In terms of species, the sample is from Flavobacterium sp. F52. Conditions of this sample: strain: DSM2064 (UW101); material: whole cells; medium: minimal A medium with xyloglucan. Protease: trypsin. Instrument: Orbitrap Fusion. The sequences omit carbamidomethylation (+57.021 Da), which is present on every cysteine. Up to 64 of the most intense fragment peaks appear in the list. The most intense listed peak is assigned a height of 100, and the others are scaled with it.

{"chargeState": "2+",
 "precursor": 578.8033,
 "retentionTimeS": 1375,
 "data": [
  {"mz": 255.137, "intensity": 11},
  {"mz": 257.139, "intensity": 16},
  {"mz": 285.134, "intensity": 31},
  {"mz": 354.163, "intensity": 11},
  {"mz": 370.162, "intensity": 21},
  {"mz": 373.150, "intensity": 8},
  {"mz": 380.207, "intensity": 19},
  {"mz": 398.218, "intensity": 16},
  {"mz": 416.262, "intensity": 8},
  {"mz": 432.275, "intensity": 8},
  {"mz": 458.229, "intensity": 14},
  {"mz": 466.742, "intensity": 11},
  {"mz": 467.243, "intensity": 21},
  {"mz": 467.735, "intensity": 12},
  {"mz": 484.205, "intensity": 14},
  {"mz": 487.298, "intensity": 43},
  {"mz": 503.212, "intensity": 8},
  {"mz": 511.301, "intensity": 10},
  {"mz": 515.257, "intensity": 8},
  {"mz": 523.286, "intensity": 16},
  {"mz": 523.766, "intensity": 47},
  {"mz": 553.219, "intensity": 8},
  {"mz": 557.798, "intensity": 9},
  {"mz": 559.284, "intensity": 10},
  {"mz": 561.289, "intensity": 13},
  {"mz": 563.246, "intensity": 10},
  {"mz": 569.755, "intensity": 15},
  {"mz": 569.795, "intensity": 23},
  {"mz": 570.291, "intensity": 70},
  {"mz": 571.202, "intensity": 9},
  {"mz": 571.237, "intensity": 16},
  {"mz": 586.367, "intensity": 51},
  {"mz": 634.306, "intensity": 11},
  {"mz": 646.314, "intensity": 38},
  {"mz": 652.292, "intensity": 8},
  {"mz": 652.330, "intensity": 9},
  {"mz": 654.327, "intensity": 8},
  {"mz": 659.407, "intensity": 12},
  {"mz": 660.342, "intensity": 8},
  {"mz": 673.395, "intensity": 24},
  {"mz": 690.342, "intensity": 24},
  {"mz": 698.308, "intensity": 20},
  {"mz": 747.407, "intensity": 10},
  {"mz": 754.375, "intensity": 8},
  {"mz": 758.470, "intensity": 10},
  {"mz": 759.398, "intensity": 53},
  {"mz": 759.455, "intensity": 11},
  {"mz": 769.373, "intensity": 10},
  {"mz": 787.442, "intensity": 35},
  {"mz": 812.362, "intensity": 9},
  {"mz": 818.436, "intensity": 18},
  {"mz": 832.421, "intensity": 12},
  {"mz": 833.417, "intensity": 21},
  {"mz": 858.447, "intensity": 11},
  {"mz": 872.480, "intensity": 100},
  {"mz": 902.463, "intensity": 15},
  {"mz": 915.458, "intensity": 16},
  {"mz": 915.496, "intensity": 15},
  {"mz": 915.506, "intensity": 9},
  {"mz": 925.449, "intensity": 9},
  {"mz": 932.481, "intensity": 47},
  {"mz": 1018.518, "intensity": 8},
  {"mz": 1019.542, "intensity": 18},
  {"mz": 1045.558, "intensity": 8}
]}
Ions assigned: y5 559.28; y6 646.31; y7 759.40; y8 872.48; y9 1019.54; b2 285.13; b3 398.22; b4 511.30; a2 257.14; precursor-NH3^2 570.29
First choice: HFLLSASPER, probability 0.90
PTMs: none
Calculated monoisotopic mass: 1155.6037 Da
Precursor mass error: -10.0 ppm
Share of listed intensity explained: 30%
Bond coverage: 5 of 9
Neutral mass: 1155.592 Da